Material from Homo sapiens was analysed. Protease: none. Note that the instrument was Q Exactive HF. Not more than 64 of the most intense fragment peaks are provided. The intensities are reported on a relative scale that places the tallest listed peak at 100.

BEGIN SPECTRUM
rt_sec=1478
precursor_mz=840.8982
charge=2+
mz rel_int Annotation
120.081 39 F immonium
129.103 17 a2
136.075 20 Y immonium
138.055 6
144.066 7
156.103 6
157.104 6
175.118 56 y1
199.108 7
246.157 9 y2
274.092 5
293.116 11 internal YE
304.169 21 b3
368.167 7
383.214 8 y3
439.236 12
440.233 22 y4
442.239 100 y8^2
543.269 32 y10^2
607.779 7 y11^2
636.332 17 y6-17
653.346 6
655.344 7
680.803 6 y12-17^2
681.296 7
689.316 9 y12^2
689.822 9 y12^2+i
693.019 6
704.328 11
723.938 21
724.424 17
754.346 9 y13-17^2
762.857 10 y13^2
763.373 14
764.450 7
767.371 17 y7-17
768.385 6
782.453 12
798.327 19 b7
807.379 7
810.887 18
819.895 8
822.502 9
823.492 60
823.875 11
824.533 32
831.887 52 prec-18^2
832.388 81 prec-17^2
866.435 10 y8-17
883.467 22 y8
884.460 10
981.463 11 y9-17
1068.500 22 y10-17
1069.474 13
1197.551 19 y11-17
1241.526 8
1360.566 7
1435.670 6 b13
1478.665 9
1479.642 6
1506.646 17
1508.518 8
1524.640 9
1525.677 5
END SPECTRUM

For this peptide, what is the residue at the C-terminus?
Arginine [R].

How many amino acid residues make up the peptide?
Residues: 15.

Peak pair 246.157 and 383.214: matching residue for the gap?
Observed 137.057, residue mass 137.059, matched to histidine (H).

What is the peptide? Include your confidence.
VGFYESDVMGRGHAR (high, 99%)

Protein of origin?
Alpha-2-macroglobulin (A2M, P01023), residues 705 to 719.

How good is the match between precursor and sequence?
The error is -1.2 ppm relative to the theoretical m/z of 840.8992.

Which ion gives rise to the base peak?
The peak at m/z 442.239 is assigned to y8^2, which represents the last 8 residues (VMGRGHAR), charge 2+.

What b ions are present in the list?
b3, b7 and b13.